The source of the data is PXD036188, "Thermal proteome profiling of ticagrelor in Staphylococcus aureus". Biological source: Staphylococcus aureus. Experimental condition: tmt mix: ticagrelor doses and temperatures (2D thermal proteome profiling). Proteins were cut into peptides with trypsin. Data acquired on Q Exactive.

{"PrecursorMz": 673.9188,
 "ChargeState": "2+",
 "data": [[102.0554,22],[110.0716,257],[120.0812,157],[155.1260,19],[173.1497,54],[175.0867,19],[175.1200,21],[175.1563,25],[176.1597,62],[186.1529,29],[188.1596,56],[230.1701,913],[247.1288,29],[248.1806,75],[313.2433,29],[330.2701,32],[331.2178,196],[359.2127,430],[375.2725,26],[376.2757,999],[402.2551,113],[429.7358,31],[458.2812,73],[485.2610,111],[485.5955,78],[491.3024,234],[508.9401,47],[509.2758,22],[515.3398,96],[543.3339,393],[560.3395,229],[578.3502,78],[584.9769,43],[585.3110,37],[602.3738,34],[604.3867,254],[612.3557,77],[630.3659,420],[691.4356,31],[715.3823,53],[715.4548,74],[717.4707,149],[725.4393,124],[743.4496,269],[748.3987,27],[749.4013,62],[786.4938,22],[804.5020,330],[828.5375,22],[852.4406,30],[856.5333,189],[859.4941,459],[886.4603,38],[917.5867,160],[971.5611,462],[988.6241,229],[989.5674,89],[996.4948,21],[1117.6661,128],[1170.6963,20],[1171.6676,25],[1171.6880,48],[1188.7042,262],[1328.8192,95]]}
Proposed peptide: (+229.16)-EALSLLDK(+229.16) (firm)
Calculated mass: 1345.8223 Da
Bond coverage: 7 of 7
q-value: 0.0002
Observed mass: 1345.823 Da
Residues the ladder does not order: none
Fragment matches: E immonium 102.0554, whole tag 230.1701, a1 331.2178, b1 359.2127, y1 376.2757, a2 402.2551, y2 491.3024, a3 515.3398, b3 543.3339, a4 602.3738, y3 604.3867, b4-H2O 612.3557, b4 630.3659, a5 715.4548, y4 717.4707, b5-H2O 725.4393, b5 743.4496, y5-H2O 786.4938, y5 804.5020, a6 828.5375, b6 856.5333, y6 917.5867, b7 971.5611, y7 988.6241